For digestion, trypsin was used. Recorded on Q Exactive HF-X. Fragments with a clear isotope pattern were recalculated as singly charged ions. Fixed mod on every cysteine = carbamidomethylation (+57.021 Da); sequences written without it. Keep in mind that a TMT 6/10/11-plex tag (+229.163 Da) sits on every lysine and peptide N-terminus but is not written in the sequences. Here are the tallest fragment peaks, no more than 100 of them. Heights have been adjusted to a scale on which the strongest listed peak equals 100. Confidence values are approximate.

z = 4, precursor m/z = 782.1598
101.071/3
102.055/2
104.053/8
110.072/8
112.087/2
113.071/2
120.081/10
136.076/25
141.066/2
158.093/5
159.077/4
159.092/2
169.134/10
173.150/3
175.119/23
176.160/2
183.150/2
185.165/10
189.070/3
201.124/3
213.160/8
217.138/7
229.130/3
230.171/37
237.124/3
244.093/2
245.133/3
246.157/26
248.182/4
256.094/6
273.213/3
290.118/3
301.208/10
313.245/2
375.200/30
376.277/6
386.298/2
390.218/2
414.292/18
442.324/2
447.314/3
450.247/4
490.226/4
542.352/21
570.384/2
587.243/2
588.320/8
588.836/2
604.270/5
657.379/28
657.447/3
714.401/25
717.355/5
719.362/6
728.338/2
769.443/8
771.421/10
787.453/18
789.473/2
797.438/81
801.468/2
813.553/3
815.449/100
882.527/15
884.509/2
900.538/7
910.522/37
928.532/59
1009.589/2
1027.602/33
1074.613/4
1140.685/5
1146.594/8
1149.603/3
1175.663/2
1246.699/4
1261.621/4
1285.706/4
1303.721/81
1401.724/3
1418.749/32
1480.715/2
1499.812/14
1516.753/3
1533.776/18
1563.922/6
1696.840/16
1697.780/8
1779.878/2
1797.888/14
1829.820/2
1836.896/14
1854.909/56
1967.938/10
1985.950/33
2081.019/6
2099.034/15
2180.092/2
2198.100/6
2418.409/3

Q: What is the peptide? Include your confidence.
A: AIQDGTIVLMGTYDDGATKLNDEAR
ID confidence: near certain

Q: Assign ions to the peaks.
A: 101.071: Imm-Q; 102.055: Imm-E; 104.053: Imm-M; 112.087: Imm-R-NH3; 136.076: Imm-Y; 141.066: int(GT-H2O); 158.093: y1-NH3+; 159.077: int(GT); 175.119: y1+; 185.165: int(IV-CO); 189.070: int(MG); 213.160: int(IV); 217.138: int(LM-CO); 229.130: y2-NH3+; 230.171: intact tag; 244.093: int(QD); 245.133: int(LM); 246.157: y2+; 273.213: a1+; 290.118: int(MGT); 301.208: b1+; 375.200: y3+; 386.298: a2+; 414.292: b2+; 490.226: y4+; 542.352: b3+; 587.243: y5-NH3+; 604.270: y5+; 657.379: b4+; 714.401: b5+; 717.355: y6+; 787.453: a6+; 797.438: b6-H2O+; 815.449: b6+; 900.538: a7+; 910.522: b7-H2O+; 928.532: b7+; 1009.589: b8-H2O+; 1027.602: b8+; 1074.613: y7+; 1140.685: b9+; 1175.663: y8+; 1246.699: y9+; 1285.706: y10-H2O+; 1303.721: y10+; 1401.724: y11-NH3+; 1418.749: y11+; 1516.753: y12-NH3+; 1533.776: y12+; 1696.840: y13+; 1779.878: y14-H2O+; 1797.888: y14+; 1836.896: y15-H2O+; 1854.909: y15+; 1967.938: y16-H2O+; 1985.950: y16+; 2081.019: y17-H2O+; 2099.034: y17+; 2180.092: y18-H2O+; 2198.100: y18+

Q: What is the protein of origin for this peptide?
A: Protein FAM3C (FAM3C, Q92520), residues 138 to 162.